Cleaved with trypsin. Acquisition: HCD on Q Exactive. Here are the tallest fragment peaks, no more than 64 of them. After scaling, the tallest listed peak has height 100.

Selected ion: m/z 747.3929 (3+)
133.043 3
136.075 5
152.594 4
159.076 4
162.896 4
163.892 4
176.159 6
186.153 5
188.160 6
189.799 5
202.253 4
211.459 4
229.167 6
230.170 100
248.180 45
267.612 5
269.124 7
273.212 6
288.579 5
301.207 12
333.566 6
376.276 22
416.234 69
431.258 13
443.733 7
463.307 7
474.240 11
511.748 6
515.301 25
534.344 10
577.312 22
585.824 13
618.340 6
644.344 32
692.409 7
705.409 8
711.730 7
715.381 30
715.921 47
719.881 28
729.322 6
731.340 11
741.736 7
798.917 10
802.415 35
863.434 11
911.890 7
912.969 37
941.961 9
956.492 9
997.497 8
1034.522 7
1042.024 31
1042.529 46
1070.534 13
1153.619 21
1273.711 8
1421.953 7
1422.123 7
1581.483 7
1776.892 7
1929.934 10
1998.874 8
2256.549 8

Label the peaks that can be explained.
376.276: y(1); 463.307: y(2); 705.409: y(4); 431.258: y(5)^2+; 585.824: y(8)^2+; 719.881: y(11)^2+; 798.917: y(13)^2+; 863.434: y(14)^2+; 912.969: y(15)^2+; 301.207: b(1); 416.234: b(2); 515.301: b(3); 644.344: b(4); 715.381: b(5); 802.415: b(6); 956.492: b(8); 1070.534: b(9); 1153.619: y(8)-17; 577.312: y(8)-17^2+; 273.212: a(1); 1042.529: a(9); 159.076: internal AS; 269.124: internal PGN; 230.170: tag ion

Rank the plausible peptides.
1. [TMT6plex]-ADVEASPGNPPDRQNSK[TMT6plex] (prob. 0.99)

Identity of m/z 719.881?
The identity of the m/z 719.881 peak is y(11)^2+: the last 11 residues (PGNPPDRQNSK), charge 2+.

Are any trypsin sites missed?
Yes: after R13 (1 in all).